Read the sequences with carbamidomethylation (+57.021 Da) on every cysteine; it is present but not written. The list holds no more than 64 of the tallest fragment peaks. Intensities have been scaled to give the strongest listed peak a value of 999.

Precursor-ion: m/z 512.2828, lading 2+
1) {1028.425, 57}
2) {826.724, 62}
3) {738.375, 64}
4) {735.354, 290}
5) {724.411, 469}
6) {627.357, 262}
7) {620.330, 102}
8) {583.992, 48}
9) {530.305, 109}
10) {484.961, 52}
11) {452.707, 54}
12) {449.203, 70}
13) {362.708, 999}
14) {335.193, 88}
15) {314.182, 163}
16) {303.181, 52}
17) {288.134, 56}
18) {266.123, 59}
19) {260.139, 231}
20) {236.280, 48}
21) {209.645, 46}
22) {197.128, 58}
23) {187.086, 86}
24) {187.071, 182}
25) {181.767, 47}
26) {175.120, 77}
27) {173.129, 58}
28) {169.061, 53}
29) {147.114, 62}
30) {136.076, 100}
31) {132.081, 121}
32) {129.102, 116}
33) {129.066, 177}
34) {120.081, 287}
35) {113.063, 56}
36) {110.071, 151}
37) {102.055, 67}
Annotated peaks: 175.120 y1; 303.181 y2; 530.305 y4; 627.357 y5; 314.182 y5 2+; 724.411 y6; 362.708 y6 2+; 187.071 b2; 169.061 b2-H2O; 102.055 a1; 197.128 internal PV
Potential peptides: {"EGIPPVQQR": "99%"}
Explained intensity: 49%; Neutral mass: 1022.551 Da

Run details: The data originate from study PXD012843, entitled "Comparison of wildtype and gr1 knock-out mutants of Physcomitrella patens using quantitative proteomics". The sample originates from Physcomitrium patens. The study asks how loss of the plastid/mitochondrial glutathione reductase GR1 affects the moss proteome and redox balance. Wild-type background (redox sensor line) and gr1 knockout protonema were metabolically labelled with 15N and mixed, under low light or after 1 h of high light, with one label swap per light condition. The proteins underwent trypsin digestion. Acquisition details: instrument Q Exactive, fragmentation HCD.